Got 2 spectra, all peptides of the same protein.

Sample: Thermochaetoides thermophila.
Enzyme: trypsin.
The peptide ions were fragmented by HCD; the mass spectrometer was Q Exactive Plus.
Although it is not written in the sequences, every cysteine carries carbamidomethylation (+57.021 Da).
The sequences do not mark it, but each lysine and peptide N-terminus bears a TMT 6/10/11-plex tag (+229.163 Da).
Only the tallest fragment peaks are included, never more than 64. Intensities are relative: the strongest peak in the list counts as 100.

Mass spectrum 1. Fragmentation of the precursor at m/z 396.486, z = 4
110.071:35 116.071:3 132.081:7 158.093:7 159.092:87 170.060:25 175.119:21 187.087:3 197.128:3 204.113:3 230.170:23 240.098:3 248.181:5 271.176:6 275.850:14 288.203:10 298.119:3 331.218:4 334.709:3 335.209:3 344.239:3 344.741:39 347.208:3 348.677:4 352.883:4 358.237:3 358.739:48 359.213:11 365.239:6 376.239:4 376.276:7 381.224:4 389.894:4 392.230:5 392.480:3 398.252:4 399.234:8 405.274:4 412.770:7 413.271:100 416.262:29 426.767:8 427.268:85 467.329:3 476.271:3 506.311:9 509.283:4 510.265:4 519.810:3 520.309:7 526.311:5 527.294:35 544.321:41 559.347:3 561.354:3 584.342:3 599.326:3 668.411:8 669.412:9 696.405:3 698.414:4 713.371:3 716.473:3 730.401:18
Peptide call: EKHWQQIR
Certainty: high, 99%
Peak identities:
110.071,immonium H
158.093,y1-NH3
159.092,immonium W
175.119,y1
230.170,cleaved tag
271.176,y2-NH3
288.203,y2
331.218,a1
347.208,b4^3+
358.739,b2^2+
359.213,b1
389.894,b5^3+
392.230,p-NH3^4+
392.480,p-NH3^4+ M+1
398.252,y3-H2O
399.234,y3-NH3
416.262,y3
427.268,b3^2+
520.309,b4^2+
526.311,y4-H2O
527.294,y4-NH3
544.321,y4
584.342,b5^2+
713.371,y5-NH3
716.473,b2
730.401,y5

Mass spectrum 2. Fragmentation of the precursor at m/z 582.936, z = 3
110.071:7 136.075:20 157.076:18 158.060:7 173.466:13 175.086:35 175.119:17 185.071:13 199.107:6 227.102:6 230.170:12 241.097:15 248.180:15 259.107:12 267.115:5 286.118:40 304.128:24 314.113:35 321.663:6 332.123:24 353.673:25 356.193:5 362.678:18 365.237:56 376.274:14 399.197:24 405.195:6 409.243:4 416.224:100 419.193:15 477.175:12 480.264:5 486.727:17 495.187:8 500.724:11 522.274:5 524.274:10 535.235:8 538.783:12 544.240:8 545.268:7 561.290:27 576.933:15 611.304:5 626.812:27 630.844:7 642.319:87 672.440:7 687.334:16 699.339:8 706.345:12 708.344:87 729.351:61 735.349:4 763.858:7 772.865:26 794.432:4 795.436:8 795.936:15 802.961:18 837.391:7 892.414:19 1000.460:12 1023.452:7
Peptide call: WEYM[Oxidation]YSPEPGSR
Certainty: fairly high, 90%
Lower-ranked matches: W[Oxidation]EYMYSPEPGSR - very low, 5%
Peak identities (top candidate):
136.075,immonium Y
175.119,y1
230.170,cleaved tag
321.663,y6^2+
399.197,y4-NH3
416.224,y4
495.187,int(M[Oxidation]YSP)
545.268,y5
576.933,p-H2O^3+
642.319,y6
729.351,y7
892.414,y8

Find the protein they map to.
coproporphyrinogen oxidase (CTHT_0005000, G0RY10, Chaetomium thermophilum).

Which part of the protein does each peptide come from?
EKHWQQIR (265-272), WEYMYSPEPGSR (311-322).

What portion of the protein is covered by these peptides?
6% of the protein: 20 of 337 residues.